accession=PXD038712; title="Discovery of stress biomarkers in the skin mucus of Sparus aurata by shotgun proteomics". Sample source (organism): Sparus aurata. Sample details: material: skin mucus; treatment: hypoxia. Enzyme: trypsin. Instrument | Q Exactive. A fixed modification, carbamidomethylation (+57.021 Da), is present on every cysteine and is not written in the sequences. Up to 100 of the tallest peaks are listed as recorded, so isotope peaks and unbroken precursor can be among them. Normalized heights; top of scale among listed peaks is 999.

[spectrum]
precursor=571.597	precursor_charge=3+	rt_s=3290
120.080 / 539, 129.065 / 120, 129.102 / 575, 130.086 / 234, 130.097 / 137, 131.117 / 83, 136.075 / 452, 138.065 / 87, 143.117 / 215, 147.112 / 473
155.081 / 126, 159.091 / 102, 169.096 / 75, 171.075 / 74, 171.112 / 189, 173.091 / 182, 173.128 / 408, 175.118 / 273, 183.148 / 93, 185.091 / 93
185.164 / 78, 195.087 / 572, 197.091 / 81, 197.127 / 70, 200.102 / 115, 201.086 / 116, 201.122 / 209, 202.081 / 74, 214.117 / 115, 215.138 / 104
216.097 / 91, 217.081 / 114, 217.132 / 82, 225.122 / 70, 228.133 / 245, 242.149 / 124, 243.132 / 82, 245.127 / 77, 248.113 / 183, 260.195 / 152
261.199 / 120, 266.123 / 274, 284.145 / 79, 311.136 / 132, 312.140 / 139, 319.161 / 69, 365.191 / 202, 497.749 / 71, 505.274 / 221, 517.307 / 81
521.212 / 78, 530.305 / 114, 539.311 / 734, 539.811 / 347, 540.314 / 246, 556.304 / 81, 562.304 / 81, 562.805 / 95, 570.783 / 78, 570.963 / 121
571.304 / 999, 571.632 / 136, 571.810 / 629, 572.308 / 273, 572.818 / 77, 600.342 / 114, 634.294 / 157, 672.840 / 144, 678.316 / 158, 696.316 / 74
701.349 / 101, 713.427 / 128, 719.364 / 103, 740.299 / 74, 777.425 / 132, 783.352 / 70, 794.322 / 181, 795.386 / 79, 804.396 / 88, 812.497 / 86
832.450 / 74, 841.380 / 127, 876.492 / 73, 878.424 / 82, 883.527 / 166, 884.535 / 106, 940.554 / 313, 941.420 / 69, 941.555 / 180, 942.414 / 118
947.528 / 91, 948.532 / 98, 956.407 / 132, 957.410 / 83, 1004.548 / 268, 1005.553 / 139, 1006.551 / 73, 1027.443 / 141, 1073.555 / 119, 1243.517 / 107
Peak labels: 147.112 y1+; 678.316 y6+; 841.380 y7+; 956.407 y8+; 1027.443 y9+; 1243.517 y11+; 171.112 b2+; 228.133 b3+; 129.102 y1-H2O+; 130.086 y1-NH3+; 143.117 a2+; 136.075 Imm-Y; 957.410 y8+ iso1
Sequence: LGGLESEADYSYSGHK [near certain]
Chemical formula: C74H109N19O28
Calculated monoisotopic mass: 1711.7689 Da
Cleavages seen: 8 of 15
Protein match: Cathepsin F (ctsf, A0A671YBA4)
Protein positions: 338-353
Species: Sparus aurata
Neutral mass: 1711.769 Da
Order not fixed by the main ion series: L1-G2, L4-E5, S6-E7, S11-H15